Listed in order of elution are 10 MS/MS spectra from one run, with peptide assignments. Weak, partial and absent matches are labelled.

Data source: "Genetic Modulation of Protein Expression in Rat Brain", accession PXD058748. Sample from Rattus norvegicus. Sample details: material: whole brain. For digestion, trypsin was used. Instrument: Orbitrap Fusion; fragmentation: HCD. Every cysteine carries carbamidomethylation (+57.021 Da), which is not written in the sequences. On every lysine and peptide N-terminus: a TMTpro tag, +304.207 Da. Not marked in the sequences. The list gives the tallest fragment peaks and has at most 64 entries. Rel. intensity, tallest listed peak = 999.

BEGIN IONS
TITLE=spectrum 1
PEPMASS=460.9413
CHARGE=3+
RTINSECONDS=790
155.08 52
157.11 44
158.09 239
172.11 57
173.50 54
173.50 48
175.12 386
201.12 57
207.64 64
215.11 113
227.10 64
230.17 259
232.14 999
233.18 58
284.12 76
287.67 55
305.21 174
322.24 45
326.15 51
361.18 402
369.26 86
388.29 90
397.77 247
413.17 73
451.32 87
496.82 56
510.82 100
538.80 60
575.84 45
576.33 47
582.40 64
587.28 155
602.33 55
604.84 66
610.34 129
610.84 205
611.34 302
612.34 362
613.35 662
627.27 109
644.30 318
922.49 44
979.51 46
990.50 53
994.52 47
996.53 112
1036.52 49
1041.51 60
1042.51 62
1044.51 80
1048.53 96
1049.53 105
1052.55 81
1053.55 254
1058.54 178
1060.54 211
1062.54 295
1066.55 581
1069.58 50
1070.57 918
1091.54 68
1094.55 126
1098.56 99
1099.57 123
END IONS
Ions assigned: y1 +R = 175.12, y2 +G = 232.14, y3 +E = 361.18, y5 +PE = 587.28, y6 +G = 644.30, b1^2+ +K = 369.26, b2^2+ +G = 397.77, b4^2+ +PE = 510.82, y1-H2O = 157.11, y1-NH3 = 158.09, y2-NH3 = 215.11, y6-NH3 = 627.27, GPE internal = 284.12, GPEE internal = 413.17, whole tag = 305.21
Top candidate: KGPEEGR
Estimated probability: 0.80

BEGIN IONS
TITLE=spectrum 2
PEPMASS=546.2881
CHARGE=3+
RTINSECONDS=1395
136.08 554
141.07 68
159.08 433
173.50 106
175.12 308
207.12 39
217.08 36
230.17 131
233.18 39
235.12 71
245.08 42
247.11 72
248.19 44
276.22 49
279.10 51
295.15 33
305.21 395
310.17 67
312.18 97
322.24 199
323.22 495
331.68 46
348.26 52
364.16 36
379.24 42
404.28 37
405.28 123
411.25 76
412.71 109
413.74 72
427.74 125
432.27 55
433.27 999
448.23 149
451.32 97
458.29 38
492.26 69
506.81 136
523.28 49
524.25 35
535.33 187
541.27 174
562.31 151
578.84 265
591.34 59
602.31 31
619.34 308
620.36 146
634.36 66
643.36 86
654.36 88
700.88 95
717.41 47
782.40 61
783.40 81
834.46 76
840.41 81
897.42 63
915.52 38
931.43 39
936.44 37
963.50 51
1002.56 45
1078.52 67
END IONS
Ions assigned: y1 +R = 175.12, y5 = 541.27, y6 +L = 654.36, y7 +E = 783.40, b1 +V = 404.28, b3 +SE = 620.36, b4 +P = 717.41, b5^2+ +H = 427.74, b6^2+ +E = 492.26, y5-NH3 = 524.25, whole tag = 305.21
Top candidate: VSEPHELPPGDR
Estimated probability: 0.90
Mods: only the fixed ones; Intensity explained: 19%

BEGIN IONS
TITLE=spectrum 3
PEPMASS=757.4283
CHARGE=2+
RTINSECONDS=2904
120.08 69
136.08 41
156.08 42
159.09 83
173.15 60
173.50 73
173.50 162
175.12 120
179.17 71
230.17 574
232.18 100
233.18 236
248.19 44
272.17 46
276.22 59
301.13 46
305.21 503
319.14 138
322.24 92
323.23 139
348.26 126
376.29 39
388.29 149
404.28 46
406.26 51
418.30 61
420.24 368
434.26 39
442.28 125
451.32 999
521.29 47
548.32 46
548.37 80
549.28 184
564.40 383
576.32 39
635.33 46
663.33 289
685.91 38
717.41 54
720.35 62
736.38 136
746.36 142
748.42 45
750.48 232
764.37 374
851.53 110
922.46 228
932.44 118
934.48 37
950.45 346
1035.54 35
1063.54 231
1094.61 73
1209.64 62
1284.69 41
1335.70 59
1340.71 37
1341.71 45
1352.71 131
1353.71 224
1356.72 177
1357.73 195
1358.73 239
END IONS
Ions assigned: y1 +K = 451.32, y2 +I = 564.40, y3 +W = 750.48, y4 +T = 851.53, y6 +EN = 1094.61, b1 +D = 420.24, b2 +E = 549.28, b3 +N = 663.33, b4 +T = 764.37, b5 +W = 950.45, b6 +I = 1063.54, b4-H2O = 746.36, b5-H2O = 932.44, a2 = 521.29, a3 = 635.33, a4 = 736.38, a5 = 922.46, a6 = 1035.54, p-H2O^2+ = 748.42, immonium W = 159.09, whole tag = 305.21
Top candidate: DENTWIK
Estimated probability: 0.90
Mods: only the fixed ones; Intensity explained: 54%

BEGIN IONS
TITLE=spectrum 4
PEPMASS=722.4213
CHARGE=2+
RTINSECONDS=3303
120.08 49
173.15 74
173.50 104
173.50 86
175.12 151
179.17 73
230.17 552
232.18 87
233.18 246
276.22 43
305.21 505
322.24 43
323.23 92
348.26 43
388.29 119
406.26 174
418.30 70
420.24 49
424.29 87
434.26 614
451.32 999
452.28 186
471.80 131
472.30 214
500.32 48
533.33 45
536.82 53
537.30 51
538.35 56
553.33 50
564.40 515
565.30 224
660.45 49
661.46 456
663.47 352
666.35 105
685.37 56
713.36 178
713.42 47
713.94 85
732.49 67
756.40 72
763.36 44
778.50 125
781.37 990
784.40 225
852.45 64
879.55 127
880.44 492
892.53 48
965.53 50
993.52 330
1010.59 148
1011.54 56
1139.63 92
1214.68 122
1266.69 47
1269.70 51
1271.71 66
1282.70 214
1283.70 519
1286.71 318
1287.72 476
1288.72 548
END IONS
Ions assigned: y1 +K = 451.32, y2 +L = 564.40, y3 +V = 663.47, y4 +D = 778.50, y5 +T = 879.55, y6 +M = 1010.59, b1 +E = 434.26, b2 +M = 565.30, b3 +T = 666.35, b4 +D = 781.37, b5 +V = 880.44, b6 +L = 993.52, b4-H2O = 763.36, a1 = 406.26, a2 = 537.30, a5 = 852.45, a6 = 965.53, p-H2O^2+ = 713.42, whole tag = 305.21
Top candidate: EMTDVLK
Estimated probability: 0.90
Mods: only the fixed ones; Intensity explained: 48%
Probably co-isolated: FTCAPLK (2+), giving b2 = 553.33, y3 = 661.46, b3 = 713.36, y4 = 732.49, b4 = 784.40, y5 = 892.53

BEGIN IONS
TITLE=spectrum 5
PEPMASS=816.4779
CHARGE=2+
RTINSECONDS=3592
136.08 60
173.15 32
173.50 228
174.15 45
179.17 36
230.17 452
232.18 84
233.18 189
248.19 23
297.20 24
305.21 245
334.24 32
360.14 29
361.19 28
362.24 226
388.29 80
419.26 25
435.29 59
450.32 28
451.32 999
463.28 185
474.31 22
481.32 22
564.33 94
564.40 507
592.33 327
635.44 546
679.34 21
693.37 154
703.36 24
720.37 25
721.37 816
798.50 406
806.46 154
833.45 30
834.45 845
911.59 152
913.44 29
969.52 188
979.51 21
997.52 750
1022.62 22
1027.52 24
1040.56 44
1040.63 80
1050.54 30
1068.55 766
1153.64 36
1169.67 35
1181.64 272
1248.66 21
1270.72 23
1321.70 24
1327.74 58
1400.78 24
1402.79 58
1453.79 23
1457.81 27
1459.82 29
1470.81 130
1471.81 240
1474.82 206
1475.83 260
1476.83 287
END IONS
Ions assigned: y1 +K = 451.32, y2 +I = 564.40, y3 +A = 635.44, y4 +Y = 798.50, y5 +L = 911.59, y6 +E = 1040.63, y7 +E = 1169.67, y8 +T = 1270.72, b1 +G = 362.24, b2 +T = 463.28, b3 +E = 592.33, b4 +E = 721.37, b5 +L = 834.45, b6 +Y = 997.52, b7 +A = 1068.55, b8 +I = 1181.64, y6-H2O = 1022.62, b4-H2O = 703.36, b6-H2O = 979.51, b7-H2O = 1050.54, a1 = 334.24, a2 = 435.29, a3 = 564.33, a4 = 693.37, a5 = 806.46, a6 = 969.52, a7 = 1040.56, a8 = 1153.64, TEE internal = 360.14, immonium Y = 136.08, whole tag = 305.21
Top candidate: GTEELYAIK
Estimated probability: 0.99
Mods: only the fixed ones; Intensity explained: 74%

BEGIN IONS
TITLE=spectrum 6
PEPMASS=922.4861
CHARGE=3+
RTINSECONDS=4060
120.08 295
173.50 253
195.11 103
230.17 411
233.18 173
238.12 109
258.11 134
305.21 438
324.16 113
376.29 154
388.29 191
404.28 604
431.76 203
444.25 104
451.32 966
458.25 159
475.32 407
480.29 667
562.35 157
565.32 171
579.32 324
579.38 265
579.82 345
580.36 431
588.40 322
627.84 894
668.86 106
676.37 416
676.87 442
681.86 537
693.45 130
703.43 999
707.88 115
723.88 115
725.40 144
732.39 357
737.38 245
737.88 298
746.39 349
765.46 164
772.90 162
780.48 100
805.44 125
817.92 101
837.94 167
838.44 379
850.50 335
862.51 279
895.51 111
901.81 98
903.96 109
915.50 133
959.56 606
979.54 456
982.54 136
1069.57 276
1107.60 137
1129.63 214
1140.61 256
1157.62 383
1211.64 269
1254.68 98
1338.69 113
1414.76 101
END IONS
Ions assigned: none
Top candidate: none found
Some peaks fit a peptide that may have been co-isolated: GGRPNEIEPPPPEMPPWQK (3+), giving y1 = 451.32, y2 = 579.38, y3 = 765.46, y4 = 862.51, b6 = 915.50, y5 = 959.56, b8 = 1157.62, b9 = 1254.68

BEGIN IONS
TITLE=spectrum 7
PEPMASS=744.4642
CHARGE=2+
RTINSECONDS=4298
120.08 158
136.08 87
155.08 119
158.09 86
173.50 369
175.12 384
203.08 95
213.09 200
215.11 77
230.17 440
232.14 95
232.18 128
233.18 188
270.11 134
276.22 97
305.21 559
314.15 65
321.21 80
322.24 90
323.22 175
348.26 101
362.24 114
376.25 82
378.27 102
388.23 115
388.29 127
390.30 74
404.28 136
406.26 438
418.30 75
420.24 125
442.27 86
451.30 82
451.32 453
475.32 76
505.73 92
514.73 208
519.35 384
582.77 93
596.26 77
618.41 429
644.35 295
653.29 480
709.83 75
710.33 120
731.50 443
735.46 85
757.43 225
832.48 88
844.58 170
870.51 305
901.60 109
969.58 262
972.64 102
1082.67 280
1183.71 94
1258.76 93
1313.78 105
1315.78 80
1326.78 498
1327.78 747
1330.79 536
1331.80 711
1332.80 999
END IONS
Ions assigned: y1 +R = 175.12, y2 +G = 232.14, y4 +GV = 388.23, y7 +GAQ = 644.35, y8 +I = 757.43, y9 +L = 870.51, y10 +V = 969.58, y11 +L = 1082.67, b1 +T = 406.26, b2 +L = 519.35, b3 +V = 618.41, b4 +L = 731.50, b5 +I = 844.58, b6 +G = 901.60, b7 +A = 972.64, y1-NH3 = 158.09, y2-NH3 = 215.11, a1 = 378.27, p-H2O^2+ = 735.46, GAQG internal = 314.15, whole tag = 305.21
Top candidate: TLVLIGAQGVGR
Estimated probability: 0.99
Mods: only the fixed ones; Intensity explained: 36%

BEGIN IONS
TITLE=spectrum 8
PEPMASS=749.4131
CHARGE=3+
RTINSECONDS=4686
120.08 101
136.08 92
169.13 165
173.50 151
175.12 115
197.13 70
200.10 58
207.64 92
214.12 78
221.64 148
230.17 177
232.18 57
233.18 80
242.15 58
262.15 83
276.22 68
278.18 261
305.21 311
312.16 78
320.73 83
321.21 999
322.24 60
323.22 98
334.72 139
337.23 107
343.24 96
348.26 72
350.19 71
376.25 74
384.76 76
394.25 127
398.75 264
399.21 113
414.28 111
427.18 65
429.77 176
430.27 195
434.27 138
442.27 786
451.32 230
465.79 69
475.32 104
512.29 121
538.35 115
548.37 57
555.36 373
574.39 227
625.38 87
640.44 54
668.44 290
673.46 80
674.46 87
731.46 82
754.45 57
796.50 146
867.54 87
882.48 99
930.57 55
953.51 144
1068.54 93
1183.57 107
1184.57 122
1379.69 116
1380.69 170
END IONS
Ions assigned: y1 +R = 175.12, y2 +S = 262.15, y3 +H = 399.21, y4 +L = 512.29, y5 +I = 625.38, y7 +QE = 882.48, y8 +A = 953.51, y9 +D = 1068.54, y10 +D = 1183.57, y12 +PV = 1379.69, b1 +H = 442.27, b1^2+ = 221.64, b2 +L = 555.36, b2^2+ = 278.18, b3 +L = 668.44, b3^2+ = 334.72, b4 +Q = 796.50, b4^2+ = 398.75, b5 +A = 867.54, b5^2+ = 434.27, a1 = 414.28, a3 = 640.44, PV-CO internal = 169.13, PV internal = 197.13, QA internal = 200.10, LQ internal = 242.15, PVD internal = 312.16, PVDD internal = 427.18, whole tag = 305.21, y10 M+1 = 1184.57, y12 M+1 = 1380.69
Top candidate: HLLQAPVDDAQEILHSR
Estimated probability: 0.99
Mods: only the fixed ones; Intensity explained: 54%

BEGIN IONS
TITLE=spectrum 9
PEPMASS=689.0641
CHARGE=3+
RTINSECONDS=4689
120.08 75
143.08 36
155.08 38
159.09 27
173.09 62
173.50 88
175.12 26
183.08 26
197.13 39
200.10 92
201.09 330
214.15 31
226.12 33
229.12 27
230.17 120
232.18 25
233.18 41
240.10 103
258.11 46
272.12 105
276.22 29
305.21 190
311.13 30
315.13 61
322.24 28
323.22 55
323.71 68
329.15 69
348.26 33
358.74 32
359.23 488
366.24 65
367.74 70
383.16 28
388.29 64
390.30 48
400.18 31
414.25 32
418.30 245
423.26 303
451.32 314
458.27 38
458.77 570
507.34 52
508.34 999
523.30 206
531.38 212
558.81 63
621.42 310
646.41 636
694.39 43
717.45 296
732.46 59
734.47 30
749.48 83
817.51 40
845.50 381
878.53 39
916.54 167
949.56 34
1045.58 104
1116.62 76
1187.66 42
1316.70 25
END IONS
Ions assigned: none
Top candidate: no reliable match

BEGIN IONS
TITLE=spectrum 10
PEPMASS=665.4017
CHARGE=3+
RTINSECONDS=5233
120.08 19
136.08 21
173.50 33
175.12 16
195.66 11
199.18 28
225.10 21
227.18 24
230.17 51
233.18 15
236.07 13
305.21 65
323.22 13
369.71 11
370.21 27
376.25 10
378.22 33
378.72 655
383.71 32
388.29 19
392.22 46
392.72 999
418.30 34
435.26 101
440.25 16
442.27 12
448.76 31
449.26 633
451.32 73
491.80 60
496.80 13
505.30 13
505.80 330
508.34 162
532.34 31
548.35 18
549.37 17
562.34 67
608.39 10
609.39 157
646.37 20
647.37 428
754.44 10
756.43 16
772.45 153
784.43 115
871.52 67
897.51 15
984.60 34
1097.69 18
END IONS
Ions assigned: y1 +K = 451.32, y2 +G = 508.34, y3 +T = 609.39, y4 +Y = 772.45, y5 +V = 871.52, y6 +L = 984.60, y7 +L = 1097.69, b1 +I = 418.30, b2 +N = 532.34, b3 +D = 647.37, b4 +H = 784.43, b4^2+ = 392.72, b5 +L = 897.51, b5^2+ = 449.26, b6^2+ +L = 505.80, b7^2+ +L = 562.34, y4-H2O = 754.44, y4-NH3^2+ = 378.22, b4-H2O^2+ = 383.71, b5-H2O^2+ = 440.25, b6-H2O^2+ = 496.80, a4 = 756.43, LL-CO internal = 199.18, LL internal = 227.18, immonium Y = 136.08, whole tag = 305.21
Top candidate: INDHLLLVYTGK
Estimated probability: 0.99
Mods: only the fixed ones; Intensity explained: 74%